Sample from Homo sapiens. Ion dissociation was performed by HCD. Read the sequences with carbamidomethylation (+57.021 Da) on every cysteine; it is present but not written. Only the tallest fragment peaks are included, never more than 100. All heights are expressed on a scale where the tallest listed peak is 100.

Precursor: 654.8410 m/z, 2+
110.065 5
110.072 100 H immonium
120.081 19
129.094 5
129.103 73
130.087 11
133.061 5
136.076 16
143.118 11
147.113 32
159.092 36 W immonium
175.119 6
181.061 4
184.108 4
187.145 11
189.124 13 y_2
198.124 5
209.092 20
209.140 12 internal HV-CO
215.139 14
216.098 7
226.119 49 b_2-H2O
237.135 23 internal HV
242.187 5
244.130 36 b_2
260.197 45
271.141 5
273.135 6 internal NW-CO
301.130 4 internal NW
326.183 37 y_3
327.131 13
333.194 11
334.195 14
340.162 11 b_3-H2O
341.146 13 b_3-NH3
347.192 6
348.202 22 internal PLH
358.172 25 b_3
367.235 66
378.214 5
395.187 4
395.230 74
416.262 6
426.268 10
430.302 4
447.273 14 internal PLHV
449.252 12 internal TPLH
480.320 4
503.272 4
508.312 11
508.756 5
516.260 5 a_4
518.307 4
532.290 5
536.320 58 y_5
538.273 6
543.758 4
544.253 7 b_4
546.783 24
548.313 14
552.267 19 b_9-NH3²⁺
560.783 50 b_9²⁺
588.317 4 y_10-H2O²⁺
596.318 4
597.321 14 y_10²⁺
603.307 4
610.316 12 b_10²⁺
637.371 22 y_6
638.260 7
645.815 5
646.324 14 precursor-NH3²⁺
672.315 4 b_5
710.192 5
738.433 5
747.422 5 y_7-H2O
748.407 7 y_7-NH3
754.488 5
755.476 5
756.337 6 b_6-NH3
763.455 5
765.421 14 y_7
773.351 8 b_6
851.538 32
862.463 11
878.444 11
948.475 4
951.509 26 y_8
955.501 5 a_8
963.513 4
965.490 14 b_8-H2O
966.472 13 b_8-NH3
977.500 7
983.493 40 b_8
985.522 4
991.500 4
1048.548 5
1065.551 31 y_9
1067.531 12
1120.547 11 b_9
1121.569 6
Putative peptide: DKNWQTPLHVA
Est. probability: 99%
Competing matches: nothing close
Modifications: none
Chemical formula: C59H89N17O17
Theoretical neutral mass: 1307.6622 Da
Matched intensity: 52%
Source protein: Serine/threonine-protein phosphatase 6 regulatory ankyrin repeat subunit B (ANKRD44, Q8N8A2)
Protein's organism: Homo sapiens
Measured neutral mass: 1307.667 Da
Order not shown by the fragments: P7-L8